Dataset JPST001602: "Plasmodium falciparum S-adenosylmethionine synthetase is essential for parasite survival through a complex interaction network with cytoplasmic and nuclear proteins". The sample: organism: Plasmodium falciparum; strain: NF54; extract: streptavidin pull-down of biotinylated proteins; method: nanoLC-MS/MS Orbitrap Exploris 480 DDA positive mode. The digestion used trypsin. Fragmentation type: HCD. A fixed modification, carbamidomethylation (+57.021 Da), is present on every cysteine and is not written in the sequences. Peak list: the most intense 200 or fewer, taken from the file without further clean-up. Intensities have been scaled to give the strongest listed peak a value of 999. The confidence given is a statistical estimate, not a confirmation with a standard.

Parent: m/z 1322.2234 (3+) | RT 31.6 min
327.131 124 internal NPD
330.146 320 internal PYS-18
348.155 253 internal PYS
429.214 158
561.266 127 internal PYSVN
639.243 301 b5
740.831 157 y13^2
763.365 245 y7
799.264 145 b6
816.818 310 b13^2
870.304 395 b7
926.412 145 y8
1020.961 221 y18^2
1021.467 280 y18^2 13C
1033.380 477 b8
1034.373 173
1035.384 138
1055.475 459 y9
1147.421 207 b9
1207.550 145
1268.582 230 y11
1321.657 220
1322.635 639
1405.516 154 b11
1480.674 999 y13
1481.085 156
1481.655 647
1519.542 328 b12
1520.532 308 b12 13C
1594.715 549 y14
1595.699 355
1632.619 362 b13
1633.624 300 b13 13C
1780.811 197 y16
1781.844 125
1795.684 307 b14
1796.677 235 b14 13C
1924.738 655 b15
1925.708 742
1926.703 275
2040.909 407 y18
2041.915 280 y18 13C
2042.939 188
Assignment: HEDEQCAYNEENIYEPYSVNPDNVEYGEEMVAK - 0.99
Modifications: only the fixed ones; Formula: C169H242N42O65S2; Calculated mass: 3963.6364 Da; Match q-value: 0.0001; Neutral mass: 3963.648 Da; Residues whose order the peaks leave open: H1-Q5, P16-Y17, S18-V19, P21-D22, N23-V24, G27-K33